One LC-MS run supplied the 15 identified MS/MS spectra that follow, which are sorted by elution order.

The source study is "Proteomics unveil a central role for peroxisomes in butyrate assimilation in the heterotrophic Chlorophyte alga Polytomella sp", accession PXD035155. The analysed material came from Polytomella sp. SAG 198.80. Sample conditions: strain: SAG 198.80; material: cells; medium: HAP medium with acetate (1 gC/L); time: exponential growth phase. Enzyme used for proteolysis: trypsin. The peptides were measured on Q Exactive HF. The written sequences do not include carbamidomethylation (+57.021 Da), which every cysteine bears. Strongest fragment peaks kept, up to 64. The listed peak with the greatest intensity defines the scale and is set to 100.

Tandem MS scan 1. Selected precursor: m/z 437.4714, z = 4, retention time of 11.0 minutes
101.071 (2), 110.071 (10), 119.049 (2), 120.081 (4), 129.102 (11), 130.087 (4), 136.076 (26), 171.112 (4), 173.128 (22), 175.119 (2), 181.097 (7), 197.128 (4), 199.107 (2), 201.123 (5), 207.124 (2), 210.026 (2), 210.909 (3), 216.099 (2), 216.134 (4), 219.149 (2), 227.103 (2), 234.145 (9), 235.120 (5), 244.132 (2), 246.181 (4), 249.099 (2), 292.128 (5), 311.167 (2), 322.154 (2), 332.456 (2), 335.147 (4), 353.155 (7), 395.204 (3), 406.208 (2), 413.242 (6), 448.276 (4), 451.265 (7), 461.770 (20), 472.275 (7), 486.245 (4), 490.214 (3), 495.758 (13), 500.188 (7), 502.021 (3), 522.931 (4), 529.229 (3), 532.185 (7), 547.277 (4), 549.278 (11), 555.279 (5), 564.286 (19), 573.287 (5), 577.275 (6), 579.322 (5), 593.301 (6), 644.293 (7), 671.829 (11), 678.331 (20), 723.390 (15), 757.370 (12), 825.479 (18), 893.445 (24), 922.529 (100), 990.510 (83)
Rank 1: YQLSQHPSKDDTISK
Estimated confidence: 99%
PTMs: none; Precursor error: -1.1 ppm; Measured neutral mass: 1745.856 Da
Fragment assignments: 990.510 [y9+] | 136.076 [immonium Y] | 893.445 [y8+] | 173.128 [internal LS-CO] | 678.331 [y6+] | 564.286 [y10++] | 495.758 [y9++] | 757.370 [b6+] | 129.102 [y1-H2O+] | 671.829 [y12++] | 110.071 [immonium H] | 234.145 [y2+] | 353.155 [internal SQH] | 201.123 [internal LS] | 235.120 [internal HP] | 292.128 [b2+] | 555.279 [y10-H2O++] | 335.147 [internal SQH-H2O] | 448.276 [y4+] | 130.087 [y1-NH3+] | 216.134 [y2-H2O+] | 395.204 [y7-NH3++] | 207.124 [internal HP-CO] | 216.099 [internal SQ] | 101.071 [immonium Q]

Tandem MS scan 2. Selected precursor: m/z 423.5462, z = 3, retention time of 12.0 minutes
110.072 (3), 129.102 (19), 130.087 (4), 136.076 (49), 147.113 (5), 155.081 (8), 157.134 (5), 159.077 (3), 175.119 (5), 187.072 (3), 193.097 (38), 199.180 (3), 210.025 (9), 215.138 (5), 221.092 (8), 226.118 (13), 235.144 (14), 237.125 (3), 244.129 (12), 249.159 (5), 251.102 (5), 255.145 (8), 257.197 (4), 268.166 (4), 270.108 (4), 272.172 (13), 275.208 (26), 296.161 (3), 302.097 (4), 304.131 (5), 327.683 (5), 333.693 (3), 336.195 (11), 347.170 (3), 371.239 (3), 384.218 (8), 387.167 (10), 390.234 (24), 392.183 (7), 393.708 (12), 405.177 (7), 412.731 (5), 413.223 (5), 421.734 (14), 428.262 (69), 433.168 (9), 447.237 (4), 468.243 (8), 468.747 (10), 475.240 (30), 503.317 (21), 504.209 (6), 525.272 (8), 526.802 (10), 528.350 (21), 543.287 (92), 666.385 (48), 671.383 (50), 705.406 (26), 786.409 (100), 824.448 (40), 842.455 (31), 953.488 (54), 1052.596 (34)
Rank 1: GYVYDKDGVPR
Estimated confidence: 99%
PTMs: none; Precursor error: -2.3 ppm; Measured neutral mass: 1267.617 Da
Fragment assignments: 786.409 [y7+] | 543.287 [y5+] | 428.262 [y4+] | 671.383 [y6+] | 136.076 [immonium Y] | 193.097 [a2+] | 475.240 [y8++] | 272.172 [y2+] | 393.708 [y7++] | 244.129 [internal DK] | 336.195 [y6++] | 221.092 [b2+] | 525.272 [y5-H2O+] | 255.145 [y2-NH3+] | 175.119 [y1+] | 327.683 [y6-NH3++] | 371.239 [y3+]

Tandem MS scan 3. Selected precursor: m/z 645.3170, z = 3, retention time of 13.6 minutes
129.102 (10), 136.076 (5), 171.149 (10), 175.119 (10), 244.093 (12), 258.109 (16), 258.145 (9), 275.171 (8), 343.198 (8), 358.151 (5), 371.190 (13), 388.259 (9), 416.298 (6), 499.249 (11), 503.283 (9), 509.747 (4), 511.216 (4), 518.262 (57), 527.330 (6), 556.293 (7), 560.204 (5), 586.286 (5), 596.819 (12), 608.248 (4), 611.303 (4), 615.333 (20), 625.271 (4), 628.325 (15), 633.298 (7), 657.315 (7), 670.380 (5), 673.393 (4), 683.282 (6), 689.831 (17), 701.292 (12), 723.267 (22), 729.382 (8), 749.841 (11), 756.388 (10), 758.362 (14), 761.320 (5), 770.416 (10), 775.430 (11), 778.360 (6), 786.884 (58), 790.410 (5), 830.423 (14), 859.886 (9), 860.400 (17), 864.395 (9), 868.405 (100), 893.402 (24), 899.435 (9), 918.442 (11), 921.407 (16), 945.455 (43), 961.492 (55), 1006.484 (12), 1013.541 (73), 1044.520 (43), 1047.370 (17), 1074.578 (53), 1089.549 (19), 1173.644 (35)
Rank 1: QITQVYGFYEECLRK
Estimated confidence: 90%
PTMs: only the fixed ones; Precursor error: -5.8 ppm; Measured neutral mass: 1932.929 Da
Fragment assignments: 499.249 [y7++] | 129.102 [y1-H2O+] | 343.198 [b3+] | 416.298 [y3+] | 790.410 [b7+] | 136.076 [immonium Y]

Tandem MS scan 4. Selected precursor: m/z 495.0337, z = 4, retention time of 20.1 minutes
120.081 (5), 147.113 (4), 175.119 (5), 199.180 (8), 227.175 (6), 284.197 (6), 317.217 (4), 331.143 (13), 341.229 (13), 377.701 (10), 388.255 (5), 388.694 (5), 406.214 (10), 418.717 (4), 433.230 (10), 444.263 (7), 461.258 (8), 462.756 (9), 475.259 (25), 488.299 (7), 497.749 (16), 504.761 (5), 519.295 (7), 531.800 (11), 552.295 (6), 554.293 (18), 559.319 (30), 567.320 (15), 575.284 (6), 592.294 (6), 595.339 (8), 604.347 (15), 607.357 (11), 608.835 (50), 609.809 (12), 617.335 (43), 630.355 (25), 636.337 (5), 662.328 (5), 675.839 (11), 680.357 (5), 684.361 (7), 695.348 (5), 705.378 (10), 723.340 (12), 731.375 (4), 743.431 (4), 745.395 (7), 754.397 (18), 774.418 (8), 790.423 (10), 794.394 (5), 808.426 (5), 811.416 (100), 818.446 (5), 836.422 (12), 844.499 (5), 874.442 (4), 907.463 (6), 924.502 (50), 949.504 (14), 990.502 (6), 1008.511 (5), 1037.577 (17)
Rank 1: LLAEKGEAHLATLAGNAAVK
Estimated confidence: 99%
PTMs: none; Precursor error: +0.1 ppm; Measured neutral mass: 1976.106 Da
Fragment assignments: 608.835 [b12-H2O++] | 559.319 [y6+] | 475.259 [b9++] | 630.355 [y7+] | 567.320 [b11++] | 949.504 [b9+] | 531.800 [b10++] | 595.339 [b6-NH3+] | 199.180 [a2+] | 227.175 [b2+] | 388.255 [y4+] | 147.113 [y1+] | 317.217 [y3+]

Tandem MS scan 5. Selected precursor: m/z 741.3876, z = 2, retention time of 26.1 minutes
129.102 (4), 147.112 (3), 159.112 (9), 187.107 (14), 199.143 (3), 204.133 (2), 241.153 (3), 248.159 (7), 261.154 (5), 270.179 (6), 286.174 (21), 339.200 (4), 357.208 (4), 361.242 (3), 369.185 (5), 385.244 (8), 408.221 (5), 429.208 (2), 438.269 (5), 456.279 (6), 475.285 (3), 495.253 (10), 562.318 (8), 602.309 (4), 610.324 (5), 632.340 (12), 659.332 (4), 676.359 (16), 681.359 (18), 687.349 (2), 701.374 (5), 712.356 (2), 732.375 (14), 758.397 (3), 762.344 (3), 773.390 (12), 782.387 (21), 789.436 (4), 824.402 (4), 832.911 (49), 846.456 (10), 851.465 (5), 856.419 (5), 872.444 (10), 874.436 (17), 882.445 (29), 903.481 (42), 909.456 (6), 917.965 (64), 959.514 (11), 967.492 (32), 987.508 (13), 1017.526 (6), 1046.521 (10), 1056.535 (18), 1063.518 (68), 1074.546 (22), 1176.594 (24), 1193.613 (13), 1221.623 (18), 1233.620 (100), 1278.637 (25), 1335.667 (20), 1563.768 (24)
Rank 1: RPDIQYTISFGGK
Estimated confidence: 99%
PTMs: none; Precursor error: -4.6 ppm; Measured neutral mass: 1480.761 Da
Fragment assignments: 1278.637 [b11+] | 1074.546 [b9+] | 1335.667 [b12+] | 1056.535 [b9-H2O+] | 1221.623 [b10+] | 874.436 [b7+] | 187.107 [y2-NH3+] | 732.375 [p-H2O++] | 773.390 [b6+] | 872.444 [y8+] | 495.253 [y5+] | 856.419 [b7-H2O+] | 261.154 [y3+] | 610.324 [b5+] | 369.185 [b3+] | 408.221 [y4+] | 602.309 [b10-H2O++] | 129.102 [y1-H2O+] | 659.332 [b12-H2O++] | 147.112 [y1+] | 204.133 [y2+] | 429.208 [b7-NH3++]

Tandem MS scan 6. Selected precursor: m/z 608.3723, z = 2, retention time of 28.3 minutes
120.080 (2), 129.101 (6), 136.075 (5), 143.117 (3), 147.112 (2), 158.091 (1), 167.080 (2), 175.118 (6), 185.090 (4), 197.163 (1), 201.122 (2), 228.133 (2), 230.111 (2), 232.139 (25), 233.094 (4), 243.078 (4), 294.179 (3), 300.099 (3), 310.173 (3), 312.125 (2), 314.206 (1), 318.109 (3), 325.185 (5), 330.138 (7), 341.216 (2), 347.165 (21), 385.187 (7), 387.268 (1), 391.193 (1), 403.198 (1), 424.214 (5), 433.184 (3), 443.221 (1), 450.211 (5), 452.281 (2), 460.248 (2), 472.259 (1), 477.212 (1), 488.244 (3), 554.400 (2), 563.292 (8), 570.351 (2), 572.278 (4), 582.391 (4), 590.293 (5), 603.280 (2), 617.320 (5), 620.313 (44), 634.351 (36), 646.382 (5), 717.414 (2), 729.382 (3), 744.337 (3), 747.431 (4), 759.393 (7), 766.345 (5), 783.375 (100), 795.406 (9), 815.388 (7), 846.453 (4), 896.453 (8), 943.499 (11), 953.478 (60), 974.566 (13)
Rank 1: KLLNIPLNYK
Estimated confidence: 99%
PTMs: none; Precursor error: -7.1 ppm; Measured neutral mass: 1214.730 Da
Fragment assignments: 634.351 [y5+] | 974.566 [y8+] | 129.101 [y1-H2O+] | 424.214 [y3+] | 136.075 [immonium Y] | 617.320 [y5-NH3+] | 582.391 [b5+] | 747.431 [y6+] | 310.173 [y2+] | 147.112 [y1+] | 452.281 [b4-NH3+] | 554.400 [a5+]

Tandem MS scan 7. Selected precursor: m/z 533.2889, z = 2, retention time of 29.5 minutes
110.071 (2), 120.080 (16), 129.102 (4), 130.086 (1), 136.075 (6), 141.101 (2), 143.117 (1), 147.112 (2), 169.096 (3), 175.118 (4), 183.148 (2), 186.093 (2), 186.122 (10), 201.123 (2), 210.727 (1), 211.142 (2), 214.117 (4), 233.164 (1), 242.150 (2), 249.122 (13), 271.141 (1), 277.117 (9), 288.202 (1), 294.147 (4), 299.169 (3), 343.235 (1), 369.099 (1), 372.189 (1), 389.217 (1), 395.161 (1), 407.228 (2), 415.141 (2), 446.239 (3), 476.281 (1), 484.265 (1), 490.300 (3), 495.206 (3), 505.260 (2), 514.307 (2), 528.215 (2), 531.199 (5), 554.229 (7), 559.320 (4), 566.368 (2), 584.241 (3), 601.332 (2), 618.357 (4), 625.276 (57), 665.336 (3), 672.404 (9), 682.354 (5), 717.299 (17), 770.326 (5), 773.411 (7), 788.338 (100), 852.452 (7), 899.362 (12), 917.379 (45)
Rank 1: NVGIQFLM(+15.99)K
Estimated confidence: 99%
PTMs: oxidation on M8; Precursor error: -5.3 ppm; Measured neutral mass: 1064.563 Da
Fragment assignments: 120.080 [immonium F] | 186.122 [a2+] | 277.117 [y2-NH3+] | 852.452 [y7+] | 682.354 [y5+] | 618.357 [y5-CH4SO+] | 294.147 [y2+] | 129.102 [y1-H2O+] | 214.117 [b2+] | 665.336 [y5-NH3+] | 490.300 [y4-CH4SO+] | 407.228 [y3+] | 147.112 [y1+] | 271.141 [b3+] | 130.086 [y1-NH3+] | 389.217 [y3-H2O+]

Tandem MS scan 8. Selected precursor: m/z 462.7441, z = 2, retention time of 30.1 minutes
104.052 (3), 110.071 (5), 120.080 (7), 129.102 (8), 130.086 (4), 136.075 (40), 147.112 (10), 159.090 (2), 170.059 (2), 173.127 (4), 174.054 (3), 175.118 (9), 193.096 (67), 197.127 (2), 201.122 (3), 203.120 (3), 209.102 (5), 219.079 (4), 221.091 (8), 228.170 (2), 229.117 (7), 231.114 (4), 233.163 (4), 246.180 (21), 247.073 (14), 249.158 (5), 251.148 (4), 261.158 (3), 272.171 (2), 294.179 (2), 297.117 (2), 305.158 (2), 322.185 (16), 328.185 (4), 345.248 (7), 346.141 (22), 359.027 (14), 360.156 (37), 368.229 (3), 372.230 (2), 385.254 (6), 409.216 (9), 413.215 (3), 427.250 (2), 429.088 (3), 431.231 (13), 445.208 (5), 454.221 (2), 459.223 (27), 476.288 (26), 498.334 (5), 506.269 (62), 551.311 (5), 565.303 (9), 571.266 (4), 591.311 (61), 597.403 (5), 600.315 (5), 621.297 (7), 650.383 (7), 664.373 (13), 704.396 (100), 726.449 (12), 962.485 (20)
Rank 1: GYLDMVVK
Estimated confidence: 99%
PTMs: none; Precursor error: -5.4 ppm; Measured neutral mass: 923.474 Da
Fragment assignments: 704.396 [y6+] | 193.096 [a2+] | 591.311 [y5+] | 136.075 [immonium Y] | 360.156 [internal LDM] | 459.223 [internal LDMV] | 476.288 [y4+] | 346.141 [internal DMV] | 246.180 [y2+] | 247.073 [internal DM] | 147.112 [y1+] | 129.102 [y1-H2O+] | 221.091 [b2+] | 345.248 [y3+] | 229.117 [internal LD] | 445.208 [internal DMVV] | 231.114 [internal MV] | 130.086 [y1-NH3+] | 219.079 [internal DM-CO] | 104.052 [immonium M] | 201.122 [internal LD-CO] | 203.120 [internal MV-CO] | 228.170 [y2-H2O+]

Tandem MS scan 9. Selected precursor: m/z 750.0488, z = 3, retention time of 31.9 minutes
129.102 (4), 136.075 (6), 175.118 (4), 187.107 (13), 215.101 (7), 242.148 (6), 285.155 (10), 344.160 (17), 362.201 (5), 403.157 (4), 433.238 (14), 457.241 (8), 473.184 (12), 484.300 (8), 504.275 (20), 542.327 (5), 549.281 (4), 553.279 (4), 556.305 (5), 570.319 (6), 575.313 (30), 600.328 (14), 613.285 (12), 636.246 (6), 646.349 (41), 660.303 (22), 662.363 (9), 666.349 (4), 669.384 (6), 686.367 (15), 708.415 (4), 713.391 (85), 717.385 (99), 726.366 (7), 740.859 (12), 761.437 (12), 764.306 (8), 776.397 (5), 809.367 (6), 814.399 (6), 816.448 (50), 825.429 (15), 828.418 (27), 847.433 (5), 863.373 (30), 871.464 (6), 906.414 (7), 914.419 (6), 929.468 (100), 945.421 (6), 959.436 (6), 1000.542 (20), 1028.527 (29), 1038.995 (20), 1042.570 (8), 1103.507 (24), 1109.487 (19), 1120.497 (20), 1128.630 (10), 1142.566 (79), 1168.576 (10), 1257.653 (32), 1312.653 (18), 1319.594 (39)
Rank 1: DVEEYQVKEQALVAAAAAQSK
Estimated confidence: 99%
PTMs: none; Precursor error: -6.1 ppm; Measured neutral mass: 2247.125 Da
Fragment assignments: 717.385 [y8+] | 816.448 [y9+] | 646.349 [y7+] | 1319.594 [b11+] | 863.373 [b7+] | 575.313 [y6+] | 828.418 [b15-H2O++] | 660.303 [b11++] | 1120.497 [b9+] | 504.275 [y5+] | 433.238 [y4+] | 187.107 [a2+] | 473.184 [b4+] | 1128.630 [y12+] | 285.155 [internal AAAA] | 764.306 [b6+] | 457.241 [internal KEQA] | 215.101 [b2+] | 136.075 [immonium Y] | 242.148 [internal VAA] | 636.246 [b5+] | 362.201 [y3+] | 556.305 [y12-NH3++] | 129.102 [y1-H2O+]

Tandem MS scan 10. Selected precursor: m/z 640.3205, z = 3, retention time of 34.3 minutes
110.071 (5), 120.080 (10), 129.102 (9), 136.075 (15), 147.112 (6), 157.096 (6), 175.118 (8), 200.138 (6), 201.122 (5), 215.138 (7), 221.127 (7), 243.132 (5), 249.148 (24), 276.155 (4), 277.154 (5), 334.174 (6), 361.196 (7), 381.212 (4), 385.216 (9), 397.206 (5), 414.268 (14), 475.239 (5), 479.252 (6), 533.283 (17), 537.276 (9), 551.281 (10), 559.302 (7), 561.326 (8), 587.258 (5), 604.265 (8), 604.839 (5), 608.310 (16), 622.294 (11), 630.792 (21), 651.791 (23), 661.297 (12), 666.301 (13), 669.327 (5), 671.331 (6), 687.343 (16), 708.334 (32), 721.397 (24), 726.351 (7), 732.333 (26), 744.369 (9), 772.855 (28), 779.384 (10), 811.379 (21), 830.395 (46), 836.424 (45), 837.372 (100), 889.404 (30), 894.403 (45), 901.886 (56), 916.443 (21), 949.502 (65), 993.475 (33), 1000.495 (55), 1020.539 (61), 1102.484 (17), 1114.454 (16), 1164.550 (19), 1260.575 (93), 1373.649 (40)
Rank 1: SPITFIGTGEHIDQFEK
Estimated confidence: 98%
PTMs: none; Precursor error: -3.9 ppm; Measured neutral mass: 1917.940 Da
Fragment assignments: 1260.575 [y11+] | 1373.649 [y12+] | 811.379 [y14++] | 916.443 [y7+] | 630.792 [y11++] | 687.343 [y12++] | 666.301 [y5+] | 622.294 [y11-NH3++] | 779.384 [y6+] | 120.080 [immonium F] | 551.281 [y4+] | 129.102 [y1-H2O+] | 147.112 [y1+] | 157.096 [a2+] | 110.071 [immonium H] | 381.212 [b4-H2O+] | 276.155 [y2+]

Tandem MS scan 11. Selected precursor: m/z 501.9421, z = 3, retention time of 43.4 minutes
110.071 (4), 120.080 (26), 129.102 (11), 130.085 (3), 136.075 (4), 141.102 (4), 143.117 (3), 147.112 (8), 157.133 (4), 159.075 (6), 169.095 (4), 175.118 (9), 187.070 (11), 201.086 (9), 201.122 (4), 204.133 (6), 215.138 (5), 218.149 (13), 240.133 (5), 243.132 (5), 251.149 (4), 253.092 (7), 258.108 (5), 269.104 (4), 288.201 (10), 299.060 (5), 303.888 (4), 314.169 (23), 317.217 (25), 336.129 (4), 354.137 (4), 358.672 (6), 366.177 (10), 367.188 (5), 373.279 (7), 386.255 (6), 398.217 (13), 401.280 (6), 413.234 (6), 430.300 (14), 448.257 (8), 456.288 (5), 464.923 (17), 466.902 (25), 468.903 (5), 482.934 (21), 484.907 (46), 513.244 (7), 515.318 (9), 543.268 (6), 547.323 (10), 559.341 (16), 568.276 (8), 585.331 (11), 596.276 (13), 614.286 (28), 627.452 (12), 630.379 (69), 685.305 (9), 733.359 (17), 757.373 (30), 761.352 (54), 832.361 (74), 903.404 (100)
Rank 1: FLHDTFLAEIVAK
Estimated confidence: 99%
PTMs: none; Precursor error: -5.9 ppm; Measured neutral mass: 1502.804 Da
Fragment assignments: 630.379 [y6+] | 761.352 [b6+] | 614.286 [b5+] | 120.080 [immonium F] | 317.217 [y3+] | 314.169 [internal LAE] | 733.359 [a6+] | 559.341 [y5+] | 430.300 [y4+] | 218.149 [y2+] | 398.217 [b3+] | 596.276 [b5-H2O+] | 129.102 [y1-H2O+] | 366.177 [internal LHD] | 147.112 [y1+] | 513.244 [b4+] | 413.234 [internal AEIV] | 354.137 [internal HDT] | 336.129 [internal HDT-H2O] | 110.071 [immonium H] | 201.122 [y2-NH3+] | 130.085 [y1-NH3+]

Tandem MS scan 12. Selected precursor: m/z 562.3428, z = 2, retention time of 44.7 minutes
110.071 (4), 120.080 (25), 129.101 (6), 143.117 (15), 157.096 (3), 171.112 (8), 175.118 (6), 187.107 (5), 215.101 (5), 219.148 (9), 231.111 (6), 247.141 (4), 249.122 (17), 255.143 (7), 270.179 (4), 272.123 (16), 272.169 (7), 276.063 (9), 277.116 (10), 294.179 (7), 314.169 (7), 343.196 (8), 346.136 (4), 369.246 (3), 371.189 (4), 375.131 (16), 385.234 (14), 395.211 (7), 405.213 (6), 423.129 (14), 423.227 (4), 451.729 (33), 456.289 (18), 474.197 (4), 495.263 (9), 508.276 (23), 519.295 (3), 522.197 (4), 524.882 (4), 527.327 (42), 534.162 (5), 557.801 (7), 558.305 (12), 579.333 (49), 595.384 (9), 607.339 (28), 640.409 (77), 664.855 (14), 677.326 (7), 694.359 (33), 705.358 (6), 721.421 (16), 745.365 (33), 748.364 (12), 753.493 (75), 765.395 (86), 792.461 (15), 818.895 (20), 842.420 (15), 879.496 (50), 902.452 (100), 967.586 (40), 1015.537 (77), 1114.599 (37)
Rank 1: GVDVLIAALPR
Estimated confidence: 99%
PTMs: none; Precursor error: -4.5 ppm; Measured neutral mass: 1122.671 Da
Fragment assignments: 640.409 [y6+] | 753.493 [y7+] | 527.327 [y5+] | 967.586 [y9+] | 456.289 [y4+] | 272.123 [b3+] | 721.421 [b8-H2O+] | 343.196 [a4+] | 314.169 [internal VDV] | 255.143 [y2-NH3+] | 272.169 [y2+] | 129.101 [a2+] | 175.118 [y1+] | 371.189 [b4+] | 157.096 [b2+] | 369.246 [internal LIAA]

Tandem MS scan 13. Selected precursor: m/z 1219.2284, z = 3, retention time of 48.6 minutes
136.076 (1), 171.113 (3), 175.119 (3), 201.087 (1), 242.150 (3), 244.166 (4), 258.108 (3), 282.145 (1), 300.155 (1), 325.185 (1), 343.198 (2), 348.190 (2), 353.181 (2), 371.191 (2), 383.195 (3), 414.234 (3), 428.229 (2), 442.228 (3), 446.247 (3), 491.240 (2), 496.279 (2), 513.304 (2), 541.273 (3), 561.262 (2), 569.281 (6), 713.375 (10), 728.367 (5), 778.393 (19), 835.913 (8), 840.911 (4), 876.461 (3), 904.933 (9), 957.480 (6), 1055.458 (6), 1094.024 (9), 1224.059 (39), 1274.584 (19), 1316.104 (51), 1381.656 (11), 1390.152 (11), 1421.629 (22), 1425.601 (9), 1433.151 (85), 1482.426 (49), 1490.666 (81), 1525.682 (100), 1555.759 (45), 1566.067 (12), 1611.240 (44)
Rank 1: VAAEGLADSFM(+15.99)TFNTNYHDTGLFGVYGVTDRDR
Estimated confidence: 90%
PTMs: oxidation on M11; Precursor error: -1.4 ppm; Measured neutral mass: 3654.663 Da
Fragment assignments: 1555.759 [y14+] | 1224.059 [y21++] | 1421.629 [y24++] | 1274.584 [y22++] | 778.393 [y14++] | 835.913 [y15++] | 569.281 [y10++] | 175.119 [y1+] | 171.113 [b2+] | 446.247 [y3+] | 242.150 [b3+] | 258.108 [internal AEG] | 428.229 [y3-H2O+] | 343.198 [a4+] | 491.240 [y8++] | 371.191 [b4+] | 353.181 [b4-H2O+] | 282.145 [internal EGL-H2O] | 300.155 [internal EGL] | 136.076 [immonium Y]

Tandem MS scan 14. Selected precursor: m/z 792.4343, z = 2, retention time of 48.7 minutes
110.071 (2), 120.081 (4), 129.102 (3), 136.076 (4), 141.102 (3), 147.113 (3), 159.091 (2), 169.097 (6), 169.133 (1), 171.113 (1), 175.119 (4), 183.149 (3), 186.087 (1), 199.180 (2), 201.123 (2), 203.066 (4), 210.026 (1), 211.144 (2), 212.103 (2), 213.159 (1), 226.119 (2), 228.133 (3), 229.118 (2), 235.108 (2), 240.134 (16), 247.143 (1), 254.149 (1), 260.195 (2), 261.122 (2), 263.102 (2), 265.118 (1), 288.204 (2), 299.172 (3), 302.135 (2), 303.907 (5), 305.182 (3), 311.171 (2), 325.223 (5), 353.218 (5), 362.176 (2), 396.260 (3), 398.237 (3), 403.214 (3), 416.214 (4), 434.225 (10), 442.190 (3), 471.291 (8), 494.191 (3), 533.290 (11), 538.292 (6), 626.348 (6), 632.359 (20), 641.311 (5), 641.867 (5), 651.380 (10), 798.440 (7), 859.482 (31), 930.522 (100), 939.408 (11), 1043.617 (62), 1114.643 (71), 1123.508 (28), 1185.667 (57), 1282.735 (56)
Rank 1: SDVPAAIANIVVESAK
Estimated confidence: 99%
PTMs: none; Precursor error: -1.6 ppm; Measured neutral mass: 1582.854 Da
Fragment assignments: 930.522 [y9+] | 1114.643 [y11+] | 1043.617 [y10+] | 1185.667 [y12+] | 1282.735 [y13+] | 859.482 [y8+] | 632.359 [y6+] | 240.134 [internal PAA] | 533.290 [y5+] | 434.225 [y4+] | 169.097 [internal PA] | 353.218 [internal PAAI] | 641.867 [y13++] | 416.214 [y4-H2O+] | 203.066 [b2+] | 129.102 [y1-H2O+] | 305.182 [y3+] | 228.133 [internal NI] | 141.102 [internal PA-CO] | 147.113 [y1+] | 398.237 [internal ANIV] | 299.172 [internal IAN] | 302.135 [b3+] | 229.118 [internal VE] | 201.123 [y2-NH3+] | 186.087 [internal AN] | 213.159 [internal IV]

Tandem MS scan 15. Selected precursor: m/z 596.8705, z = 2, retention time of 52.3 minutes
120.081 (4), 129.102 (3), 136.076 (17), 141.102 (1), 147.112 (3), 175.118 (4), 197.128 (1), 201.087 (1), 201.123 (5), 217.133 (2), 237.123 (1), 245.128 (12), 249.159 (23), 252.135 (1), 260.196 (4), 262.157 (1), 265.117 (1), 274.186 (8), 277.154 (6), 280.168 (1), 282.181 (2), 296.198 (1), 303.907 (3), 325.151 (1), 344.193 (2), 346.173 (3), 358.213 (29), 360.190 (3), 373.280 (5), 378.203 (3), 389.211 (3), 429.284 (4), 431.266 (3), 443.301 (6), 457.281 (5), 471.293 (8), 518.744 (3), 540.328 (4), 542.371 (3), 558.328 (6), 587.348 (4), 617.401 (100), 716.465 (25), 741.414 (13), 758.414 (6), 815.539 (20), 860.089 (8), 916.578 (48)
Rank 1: LYTVVPFLIK
Estimated confidence: 99%
PTMs: none; Precursor error: -0.2 ppm; Measured neutral mass: 1191.726 Da
Fragment assignments: 617.401 [y5+] | 916.578 [y8+] | 358.213 [internal PFL] | 716.465 [y6+] | 249.159 [a2+] | 815.539 [y7+] | 136.076 [immonium Y] | 245.128 [internal PF] | 471.293 [internal PFLI] | 558.328 [b5-H2O+] | 277.154 [b2+] | 201.123 [internal TV] | 457.281 [internal VPFL] | 373.280 [y3+] | 120.081 [immonium F] | 260.196 [y2+] | 540.328 [y9++] | 360.190 [b3-H2O+] | 147.112 [y1+] | 129.102 [y1-H2O+] | 378.203 [b3+] | 217.133 [internal PF-CO] | 197.128 [internal VP] | 296.198 [internal VVP] | 265.117 [internal YT] | 237.123 [internal YT-CO]